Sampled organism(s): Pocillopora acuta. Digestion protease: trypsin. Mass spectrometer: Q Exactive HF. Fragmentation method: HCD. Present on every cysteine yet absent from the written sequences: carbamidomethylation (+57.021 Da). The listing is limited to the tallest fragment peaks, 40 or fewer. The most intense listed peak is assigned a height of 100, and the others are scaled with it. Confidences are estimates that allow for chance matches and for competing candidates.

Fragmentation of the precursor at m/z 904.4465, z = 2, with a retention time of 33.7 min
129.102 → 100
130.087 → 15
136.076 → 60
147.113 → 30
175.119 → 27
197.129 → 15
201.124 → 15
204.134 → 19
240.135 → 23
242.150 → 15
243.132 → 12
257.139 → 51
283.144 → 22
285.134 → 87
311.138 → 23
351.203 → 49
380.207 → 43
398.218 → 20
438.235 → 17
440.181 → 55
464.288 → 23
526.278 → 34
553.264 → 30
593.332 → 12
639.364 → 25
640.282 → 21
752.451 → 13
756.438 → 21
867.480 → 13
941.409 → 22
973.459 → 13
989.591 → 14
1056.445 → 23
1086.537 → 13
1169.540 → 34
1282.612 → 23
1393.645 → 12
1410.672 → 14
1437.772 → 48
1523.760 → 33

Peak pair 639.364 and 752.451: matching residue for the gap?
Between the peaks lies a gap of 113.087, matching leucine or isoleucine (L/I), for which the residue mass is 113.084.

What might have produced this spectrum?
HFLQIIDTAESDYQK
Probability correct: 0.99

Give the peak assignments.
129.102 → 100 y1-H2O+
130.087 → 15 y1-NH3+
136.076 → 60 imm(Y)
147.113 → 30 y1+
175.119 → 27 none
197.129 → 15 none
201.124 → 15 none
204.134 → 19 none
240.135 → 23 none
242.150 → 15 int LQ
243.132 → 12 none
257.139 → 51 a2+
283.144 → 22 none
285.134 → 87 b2+
311.138 → 23 none
351.203 → 49 none
380.207 → 43 b3-H2O+
398.218 → 20 b3+
438.235 → 17 y3+
440.181 → 55 none
464.288 → 23 none
526.278 → 34 b4+
553.264 → 30 y4+
593.332 → 12 none
639.364 → 25 b5+
640.282 → 21 none
752.451 → 13 b6+
756.438 → 21 none
867.480 → 13 b7+
941.409 → 22 y8+
973.459 → 13 none
989.591 → 14 none
1056.445 → 23 y9+
1086.537 → 13 none
1169.540 → 34 y10+
1282.612 → 23 y11+
1393.645 → 12 y12-NH3+
1410.672 → 14 y12+
1437.772 → 48 none
1523.760 → 33 y13+

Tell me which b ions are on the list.
b2, b3, b4, b5, b6 and b7.